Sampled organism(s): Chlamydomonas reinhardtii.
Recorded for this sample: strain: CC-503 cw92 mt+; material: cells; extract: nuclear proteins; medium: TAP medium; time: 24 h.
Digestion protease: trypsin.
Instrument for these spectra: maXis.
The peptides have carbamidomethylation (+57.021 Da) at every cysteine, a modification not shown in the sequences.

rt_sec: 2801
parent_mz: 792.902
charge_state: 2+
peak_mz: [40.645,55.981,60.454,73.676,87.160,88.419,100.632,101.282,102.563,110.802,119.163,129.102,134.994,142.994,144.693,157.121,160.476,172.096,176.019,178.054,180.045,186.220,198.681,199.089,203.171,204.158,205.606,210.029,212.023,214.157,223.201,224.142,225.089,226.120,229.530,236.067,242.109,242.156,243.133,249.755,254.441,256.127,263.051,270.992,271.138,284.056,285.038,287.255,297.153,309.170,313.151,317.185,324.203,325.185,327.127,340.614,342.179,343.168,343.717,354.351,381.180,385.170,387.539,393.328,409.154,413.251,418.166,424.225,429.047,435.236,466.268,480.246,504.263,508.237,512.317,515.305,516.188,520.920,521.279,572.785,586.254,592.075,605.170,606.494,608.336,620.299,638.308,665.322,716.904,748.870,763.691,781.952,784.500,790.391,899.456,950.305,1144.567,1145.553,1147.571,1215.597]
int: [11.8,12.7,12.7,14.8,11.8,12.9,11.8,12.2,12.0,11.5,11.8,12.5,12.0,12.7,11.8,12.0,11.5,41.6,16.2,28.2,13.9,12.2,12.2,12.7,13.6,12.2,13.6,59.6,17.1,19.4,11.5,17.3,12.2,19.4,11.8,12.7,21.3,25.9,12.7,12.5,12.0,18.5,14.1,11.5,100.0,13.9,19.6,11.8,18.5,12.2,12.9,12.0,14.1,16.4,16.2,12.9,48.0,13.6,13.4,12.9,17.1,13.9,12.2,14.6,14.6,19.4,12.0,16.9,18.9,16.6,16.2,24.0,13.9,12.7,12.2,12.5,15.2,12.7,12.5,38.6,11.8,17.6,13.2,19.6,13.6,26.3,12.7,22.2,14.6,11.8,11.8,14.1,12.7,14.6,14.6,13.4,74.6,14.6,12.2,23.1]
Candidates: {"VNGVAPGPIDGTAGMTK": 0.90}
Calculated mass: 1583.7977 Da; Share of listed intensity explained: 16%; Backbone bonds with an ion: 4 of 16; Protein match: 2,4-dienoyl-CoA reductase [(3E)-enoyl-CoA-producing] (CHLRE_17g731850v5, A0A2K3CR15); Measured neutral mass: 1583.789 Da
Peak assignments: y1-H2O+ at 129.102 | b3+ at 271.138 | y12++ at 572.785 | y7+ at 665.322 | y12+ at 1144.567 | y13+ at 1215.597